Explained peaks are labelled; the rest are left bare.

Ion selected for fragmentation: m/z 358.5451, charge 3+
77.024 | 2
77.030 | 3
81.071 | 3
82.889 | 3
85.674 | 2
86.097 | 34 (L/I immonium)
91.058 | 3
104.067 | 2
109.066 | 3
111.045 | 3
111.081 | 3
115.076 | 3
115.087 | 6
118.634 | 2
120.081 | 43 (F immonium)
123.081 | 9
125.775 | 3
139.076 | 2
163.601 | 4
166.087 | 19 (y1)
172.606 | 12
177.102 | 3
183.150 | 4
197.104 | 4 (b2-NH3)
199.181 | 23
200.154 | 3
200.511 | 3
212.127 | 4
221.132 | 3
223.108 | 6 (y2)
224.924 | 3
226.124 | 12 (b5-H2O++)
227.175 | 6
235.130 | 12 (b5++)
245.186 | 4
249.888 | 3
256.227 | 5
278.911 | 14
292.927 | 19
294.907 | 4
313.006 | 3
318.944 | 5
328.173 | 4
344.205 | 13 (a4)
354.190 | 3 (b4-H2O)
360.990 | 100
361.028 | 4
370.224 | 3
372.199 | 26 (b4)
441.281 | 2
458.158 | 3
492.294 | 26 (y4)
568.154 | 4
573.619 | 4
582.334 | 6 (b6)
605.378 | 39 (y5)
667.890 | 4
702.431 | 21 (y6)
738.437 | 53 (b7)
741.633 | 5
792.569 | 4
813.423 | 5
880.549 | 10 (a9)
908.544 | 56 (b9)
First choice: GRGTPLRLGF, confident, 99%
Mods: none; Precursor error: -0.6 ppm; Matched intensity: 55%; Bonds covered: 6 of 9; Organism: Homo sapiens; Measured neutral mass: 1072.613 Da

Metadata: Organism of origin: Homo sapiens. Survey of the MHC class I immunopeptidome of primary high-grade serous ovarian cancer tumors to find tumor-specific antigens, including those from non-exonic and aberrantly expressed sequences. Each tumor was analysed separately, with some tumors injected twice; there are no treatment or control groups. Experimental condition: material: ovarian tumor tissue; clinical group: high-grade serous ovarian carcinoma; extract: MHC class I immunoprecipitated peptides (W6/32). Take into account that no protease digestion was applied to these peptides. Acquisition instrument: Q Exactive HF.